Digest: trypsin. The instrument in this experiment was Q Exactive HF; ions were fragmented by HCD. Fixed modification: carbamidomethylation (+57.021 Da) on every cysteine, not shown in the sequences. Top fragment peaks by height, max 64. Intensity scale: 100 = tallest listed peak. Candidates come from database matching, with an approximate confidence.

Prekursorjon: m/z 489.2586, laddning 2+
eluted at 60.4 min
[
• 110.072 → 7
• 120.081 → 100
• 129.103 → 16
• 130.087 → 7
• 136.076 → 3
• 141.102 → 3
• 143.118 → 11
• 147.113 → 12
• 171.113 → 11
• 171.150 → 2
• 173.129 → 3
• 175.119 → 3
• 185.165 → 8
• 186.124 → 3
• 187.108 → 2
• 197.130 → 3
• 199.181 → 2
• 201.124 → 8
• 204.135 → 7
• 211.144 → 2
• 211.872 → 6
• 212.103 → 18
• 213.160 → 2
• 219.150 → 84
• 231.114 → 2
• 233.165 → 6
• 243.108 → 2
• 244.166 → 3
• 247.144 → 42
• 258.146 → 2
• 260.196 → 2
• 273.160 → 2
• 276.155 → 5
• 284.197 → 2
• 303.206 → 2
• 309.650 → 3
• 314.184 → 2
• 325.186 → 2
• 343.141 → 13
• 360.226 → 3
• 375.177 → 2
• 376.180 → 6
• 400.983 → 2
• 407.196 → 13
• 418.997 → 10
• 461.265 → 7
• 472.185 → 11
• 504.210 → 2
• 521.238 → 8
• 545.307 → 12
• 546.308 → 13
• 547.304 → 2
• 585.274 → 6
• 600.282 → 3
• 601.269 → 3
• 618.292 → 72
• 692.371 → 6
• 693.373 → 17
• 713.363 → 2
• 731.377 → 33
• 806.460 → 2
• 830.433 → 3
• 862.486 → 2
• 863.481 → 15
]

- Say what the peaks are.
  147.113 -> y1 +K, 276.155 -> y2 +E, 407.196 -> y3 +M, 521.238 -> y4 +N, 618.292 -> y5 +P, 309.650 -> y5++, 731.377 -> y6 +I, 247.144 -> b2 +FV, 360.226 -> b3 +I, 129.103 -> y1-H2O, 130.087 -> y1-NH3, 258.146 -> y2-H2O, 504.210 -> y4-NH3, 600.282 -> y5-H2O, 601.269 -> y5-NH3, 713.363 -> y6-H2O, 219.150 -> a2, 185.165 -> VI-CO internal, 211.144 -> IP internal, 212.103 -> PN internal, 213.160 -> VI internal, 325.186 -> IPN internal, 343.141 -> PNM internal, 472.185 -> PNME internal, 120.081 -> imm(F)

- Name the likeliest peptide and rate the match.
  FVIPNMEK
Conf.: high